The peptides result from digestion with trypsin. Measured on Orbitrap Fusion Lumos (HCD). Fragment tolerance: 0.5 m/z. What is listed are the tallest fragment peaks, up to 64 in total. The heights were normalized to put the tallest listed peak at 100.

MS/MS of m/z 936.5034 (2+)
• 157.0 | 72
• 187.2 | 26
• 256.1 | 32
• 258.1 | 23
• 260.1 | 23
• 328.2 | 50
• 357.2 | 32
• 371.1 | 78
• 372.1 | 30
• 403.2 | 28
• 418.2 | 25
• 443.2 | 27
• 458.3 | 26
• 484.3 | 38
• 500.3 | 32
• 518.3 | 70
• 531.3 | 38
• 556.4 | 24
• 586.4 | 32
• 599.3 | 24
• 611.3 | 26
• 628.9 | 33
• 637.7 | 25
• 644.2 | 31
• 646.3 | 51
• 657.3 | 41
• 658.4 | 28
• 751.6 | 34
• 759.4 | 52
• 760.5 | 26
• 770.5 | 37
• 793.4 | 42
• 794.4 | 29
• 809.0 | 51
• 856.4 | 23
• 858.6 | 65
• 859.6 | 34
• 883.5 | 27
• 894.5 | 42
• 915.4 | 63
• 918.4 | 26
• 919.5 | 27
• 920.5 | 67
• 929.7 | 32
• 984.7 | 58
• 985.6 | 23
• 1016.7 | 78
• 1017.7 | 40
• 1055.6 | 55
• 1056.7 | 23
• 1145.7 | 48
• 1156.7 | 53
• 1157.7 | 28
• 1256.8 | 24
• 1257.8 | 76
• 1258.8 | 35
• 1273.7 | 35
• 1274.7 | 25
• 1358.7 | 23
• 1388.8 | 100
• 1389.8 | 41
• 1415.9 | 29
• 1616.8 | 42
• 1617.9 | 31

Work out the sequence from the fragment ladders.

Given a precursor m/z of 936.5034 and a charge of 2+, the neutral mass equals 1870.992 Da.

Stepping through the y ions from the C-terminus, beginning from water plus a proton (19.018):
y2 260.1: +241.1 = tentatively K/Q + L/I, order unknown
y4 518.3: +258.2 = perhaps E + E
y5 646.3: +128.0 = K/Q
y6 759.4: +113.1 = L/I
y7 858.6: +99.2 = V
y8 929.7: +71.1 = A
y9 1016.7: +87.0 = S
y10 1145.7: +129.0 = E
y11 1273.7: +128.0 = K/Q
y12 1388.8: +115.1 = D
y14 1616.8: +228.0 = tentatively D + L/I, or E + V, or M + P, or N + N, order unknown
Spacing between the final y ion and MH+: 255.2 = tentatively R + V, order unknown

b ions, from the N-terminus, starting at a proton (1.007):
b 157.0: +156.0 = tentatively R, or G + V, order unknown
b 256.1: +99.1 = V
b 371.1: +115.0 = D
b 484.3: +113.2 = L/I
b 599.3: +115.0 = D
b 856.4: +257.1 = tentatively A + W, or E + K/Q, or R + T, order unknown

From these steps alone: <gap 156.0>VDLD(K/Q)ESAVL(K/Q)<gap 258.2><gap 241.1>. I and L are not distinguished.

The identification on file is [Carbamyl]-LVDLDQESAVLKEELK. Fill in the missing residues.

156.0 = [Carbamyl]-L (calculated 156.090)
258.2 = EE (calculated 258.085)
241.1 = LK (calculated 241.179)
Peptide mass: 1870.989 Da (calculated).

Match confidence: strong
Explained peaks: {"b1+": 157.0, "b2+": 256.1, "y2+": 260.1, "b3+": 371.1, "b4+": 484.3, "y4+": 518.3, "b5+": 599.3, "y11++": 637.7, "y5+": 646.3, "y13++": 751.6, "y6+": 759.4, "y6+ M+1": 760.5, "y14++": 809.0, "b7+": 856.4, "y7+": 858.6, "y7+ M+1": 859.6, "y8+": 929.7, "y9+": 1016.7, "y9+ M+1": 1017.7, "y10+": 1145.7, "y11-NH3+": 1256.8, "y11+": 1273.7, "y11+ M+1": 1274.7, "y12+": 1388.8, "y12+ M+1": 1389.8, "y14+": 1616.8, "y14+ M+1": 1617.9}